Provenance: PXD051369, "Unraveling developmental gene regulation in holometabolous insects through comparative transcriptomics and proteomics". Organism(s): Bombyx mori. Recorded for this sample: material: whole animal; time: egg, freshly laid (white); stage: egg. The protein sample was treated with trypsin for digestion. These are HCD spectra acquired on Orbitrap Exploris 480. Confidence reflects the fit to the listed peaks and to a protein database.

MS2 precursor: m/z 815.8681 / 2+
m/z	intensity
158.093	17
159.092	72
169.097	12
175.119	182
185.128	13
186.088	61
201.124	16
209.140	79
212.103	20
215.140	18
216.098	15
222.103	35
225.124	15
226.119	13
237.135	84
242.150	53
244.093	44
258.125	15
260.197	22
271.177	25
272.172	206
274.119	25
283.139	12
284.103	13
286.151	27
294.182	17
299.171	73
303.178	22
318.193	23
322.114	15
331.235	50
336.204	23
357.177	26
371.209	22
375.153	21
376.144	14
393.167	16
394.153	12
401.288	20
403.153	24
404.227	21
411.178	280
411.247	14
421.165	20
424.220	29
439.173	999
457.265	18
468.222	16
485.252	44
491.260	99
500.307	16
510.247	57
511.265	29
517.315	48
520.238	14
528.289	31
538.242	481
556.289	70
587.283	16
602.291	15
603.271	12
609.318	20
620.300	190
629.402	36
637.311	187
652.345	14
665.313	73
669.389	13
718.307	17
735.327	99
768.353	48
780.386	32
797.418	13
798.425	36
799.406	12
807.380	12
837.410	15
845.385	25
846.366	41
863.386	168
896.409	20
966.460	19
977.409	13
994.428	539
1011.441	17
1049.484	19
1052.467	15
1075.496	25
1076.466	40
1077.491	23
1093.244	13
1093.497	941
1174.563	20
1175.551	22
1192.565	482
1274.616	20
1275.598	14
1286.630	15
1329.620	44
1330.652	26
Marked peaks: y1 175.119; y2 303.178; y3 404.227; y4 491.260; y5 620.300; y6 735.327; y7 863.386; y8 994.428; y9 1093.497; y10 1192.565; y11 1329.620; y11++ 665.313; b3 439.173; b4 538.242; b5 637.311; b6 768.353; b7 896.409; b8 1011.441; y1-NH3 158.093; y2-NH3 286.151; y5-H2O 602.291; y5-NH3 603.271; y6-NH3 718.307; y7-NH3 846.366; y8-NH3 977.409; y9-H2O 1075.496; y9-NH3 1076.466; y10-H2O 1174.563; b2-H2O 284.103; b3-H2O 421.165; a2 274.119; a3 411.178; a4 510.247; a5 609.318; int(HV-CO) 209.140; int(QD-CO) 216.098; int(HV) 237.135; int(QD) 244.093; int(HVV) 336.204; Imm-W 159.092
Putative peptide: (fo)-SWHVVMQDESTQR (fairly confident, 85%)
Modifications: formylation on the N-terminus
Precursor error: +0.7 ppm
Bond coverage: 11 of 12
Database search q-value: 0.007
Neutral mass: 1629.722 Da